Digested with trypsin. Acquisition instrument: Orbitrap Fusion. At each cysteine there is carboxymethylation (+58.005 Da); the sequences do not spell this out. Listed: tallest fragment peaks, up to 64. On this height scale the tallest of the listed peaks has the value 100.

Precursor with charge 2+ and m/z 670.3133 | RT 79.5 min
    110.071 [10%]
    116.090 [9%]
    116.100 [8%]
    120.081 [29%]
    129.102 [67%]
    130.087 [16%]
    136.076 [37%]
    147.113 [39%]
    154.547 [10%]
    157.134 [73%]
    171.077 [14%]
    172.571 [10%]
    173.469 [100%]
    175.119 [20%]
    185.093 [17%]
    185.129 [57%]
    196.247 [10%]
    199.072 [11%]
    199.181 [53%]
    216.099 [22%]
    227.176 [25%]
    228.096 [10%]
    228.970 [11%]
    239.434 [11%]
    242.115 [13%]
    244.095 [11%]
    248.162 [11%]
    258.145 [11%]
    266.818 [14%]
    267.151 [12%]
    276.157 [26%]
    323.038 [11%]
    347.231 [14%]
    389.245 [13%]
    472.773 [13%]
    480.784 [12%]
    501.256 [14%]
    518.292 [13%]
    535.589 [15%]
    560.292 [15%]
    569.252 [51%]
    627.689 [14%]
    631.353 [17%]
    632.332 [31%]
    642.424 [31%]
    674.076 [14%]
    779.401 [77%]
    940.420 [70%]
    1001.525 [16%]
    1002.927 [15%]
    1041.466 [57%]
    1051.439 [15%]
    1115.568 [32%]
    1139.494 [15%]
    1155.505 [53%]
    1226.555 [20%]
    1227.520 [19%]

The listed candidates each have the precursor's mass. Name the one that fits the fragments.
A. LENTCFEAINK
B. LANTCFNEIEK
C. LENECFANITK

Option B, LANTCFNEIEK. b and y ions that find a matching peak: 2 for A, 11 for B and 3 for C.

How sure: 0.99
Explained peaks: 147.113 -> y1 +K, 276.157 -> y2 +E, 389.245 -> y3 +I, 518.292 -> y4 +E, 632.332 -> y5 +N, 779.401 -> y6 +F, 940.420 -> y7 +C, 1041.466 -> y8 +T, 1155.505 -> y9 +N, 1226.555 -> y10 +A, 185.129 -> b2 +LA, 129.102 -> y1-H2O, 130.087 -> y1-NH3, 258.145 -> y2-H2O, 501.256 -> y4-NH3, 569.252 -> y9-H2O²⁺, 157.134 -> a2, 216.099 -> int. NT, 244.095 -> int. NE, 120.081 -> imm. F